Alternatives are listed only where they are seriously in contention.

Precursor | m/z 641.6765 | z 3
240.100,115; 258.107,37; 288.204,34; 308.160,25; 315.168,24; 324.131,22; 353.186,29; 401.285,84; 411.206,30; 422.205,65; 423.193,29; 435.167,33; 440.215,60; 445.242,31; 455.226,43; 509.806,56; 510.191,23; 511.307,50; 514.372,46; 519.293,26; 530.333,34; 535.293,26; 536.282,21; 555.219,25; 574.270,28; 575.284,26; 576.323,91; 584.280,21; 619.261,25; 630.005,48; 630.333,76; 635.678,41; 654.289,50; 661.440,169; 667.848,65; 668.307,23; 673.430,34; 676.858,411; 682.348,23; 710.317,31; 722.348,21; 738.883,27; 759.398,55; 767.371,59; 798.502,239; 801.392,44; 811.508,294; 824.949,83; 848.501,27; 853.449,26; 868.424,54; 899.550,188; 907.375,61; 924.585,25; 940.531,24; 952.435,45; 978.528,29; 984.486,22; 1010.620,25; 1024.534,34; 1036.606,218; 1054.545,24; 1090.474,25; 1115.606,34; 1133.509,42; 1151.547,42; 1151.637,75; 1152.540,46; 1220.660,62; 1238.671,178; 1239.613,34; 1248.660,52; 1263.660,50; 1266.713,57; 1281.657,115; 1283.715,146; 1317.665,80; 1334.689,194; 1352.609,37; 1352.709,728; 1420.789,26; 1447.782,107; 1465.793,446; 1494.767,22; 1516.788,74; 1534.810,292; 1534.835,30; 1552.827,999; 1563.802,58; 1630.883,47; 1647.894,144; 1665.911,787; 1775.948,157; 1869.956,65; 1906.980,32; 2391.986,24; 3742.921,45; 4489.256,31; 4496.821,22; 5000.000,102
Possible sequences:
  EQLSLNSDHTHFIIIR 0.99
Modified residues: none
Explained intensity: 67%
Backbone bonds with an ion: 13 of 15
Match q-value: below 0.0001
Residues the ladder does not order: E1-Q2, I15-R16
Peak labels: y13 at 1552.827, y14 at 1665.911, y11 at 1352.709, y12 at 1465.793, y11^2 at 676.858, y13-18 at 1534.810, y6 at 798.502, y8 at 1036.606, y11-18 at 1334.689, y7 at 899.550, y10 at 1238.671, y5 at 661.440, y15-18 at 1775.948, y14-18 at 1647.894, b2-18 at 240.100, y12-18 at 1447.782, y9^2 at 576.323, y3 at 401.285, y14-17^2 at 824.949, y9 at 1151.637, y11-18^2 at 667.848, y10-18 at 1220.660, b4-18 at 440.215, y8-18^2 at 509.806, int. HFII at 511.307, y4 at 514.372, precursor-18^3 at 635.678, b2 at 258.107, y2 at 288.204, b3-18 at 353.186, int. SLN at 315.168

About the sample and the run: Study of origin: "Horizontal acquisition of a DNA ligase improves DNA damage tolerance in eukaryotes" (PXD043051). The sample derives from Adineta vaga. Sample details: material: whole animal soluble protein extract. Digestion of the proteins employed trypsin. The data come from timsTOF Pro.